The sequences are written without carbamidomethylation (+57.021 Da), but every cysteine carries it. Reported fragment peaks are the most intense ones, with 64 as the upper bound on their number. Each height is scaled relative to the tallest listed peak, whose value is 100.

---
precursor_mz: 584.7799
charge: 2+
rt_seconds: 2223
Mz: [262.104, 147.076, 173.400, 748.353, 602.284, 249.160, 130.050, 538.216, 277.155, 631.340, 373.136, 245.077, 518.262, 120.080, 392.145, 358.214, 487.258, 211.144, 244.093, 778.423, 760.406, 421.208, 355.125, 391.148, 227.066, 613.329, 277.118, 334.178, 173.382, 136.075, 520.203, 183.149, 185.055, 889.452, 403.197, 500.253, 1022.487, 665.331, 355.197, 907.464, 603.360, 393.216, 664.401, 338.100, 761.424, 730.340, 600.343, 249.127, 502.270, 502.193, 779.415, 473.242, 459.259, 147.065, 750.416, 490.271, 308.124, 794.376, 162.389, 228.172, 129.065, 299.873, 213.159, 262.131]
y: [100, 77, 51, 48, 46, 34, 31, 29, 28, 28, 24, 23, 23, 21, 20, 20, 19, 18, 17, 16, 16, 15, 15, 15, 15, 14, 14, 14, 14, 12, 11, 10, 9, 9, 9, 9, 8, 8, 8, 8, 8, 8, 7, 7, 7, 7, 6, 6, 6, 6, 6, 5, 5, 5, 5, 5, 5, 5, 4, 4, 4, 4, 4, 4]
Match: IYGSPLFEDQ 99%
Precursor mass error: +0.4 ppm; Explained intensity: 80%; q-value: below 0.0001; From protein: Putative ABC transporter-binding protein (FEAC_27220, A0A0D8FQH5); Protein positions: 156-165; Taxon: Ferrimicrobium acidiphilum; Neutral mass: 1167.545 Da; Order taken from the database: I1-Y2
Peak annotations: y2 262.10, y1 147.08, y6 748.35, int(PLFED) 602.28, a2 249.16, y1-NH3 130.05, y4 538.22, b2 277.16, b6 631.34, y3-H2O 373.14, y2-NH3 245.08, b5 518.26, Imm-F 120.08, int(FED) 392.15, int(PLF) 358.21, int(PLFE) 487.26, int(PL) 211.14, y2-H2O 244.09, b7 778.42, b7-H2O 760.41, b4 421.21, y3 391.15, b6-H2O 613.33, int(FE) 277.12, b3 334.18, Imm-Y 136.08, y4-H2O 520.20, int(PL-CO) 183.15, b8-H2O 889.45, b4-H2O 403.20, b5-H2O 500.25, b9 1022.49, int(GSPL) 355.20, b8 907.46, a4 393.22, y6-H2O 730.34, a7 750.42, a5 490.27, int(YGS) 308.12, y1-H2O 129.07

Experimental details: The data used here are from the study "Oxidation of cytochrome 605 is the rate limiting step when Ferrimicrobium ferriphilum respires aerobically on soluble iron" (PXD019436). Organism(s): Ferrimicrobium acidiphilum DSM 19497. Sample conditions: run type: fraction series; strain: DSM 19497; material: cells; fraction: basic reverse phase fraction 09. Digestion of the proteins employed trypsin. Fragmentation was carried out by HCD, with Orbitrap Fusion as the instrument.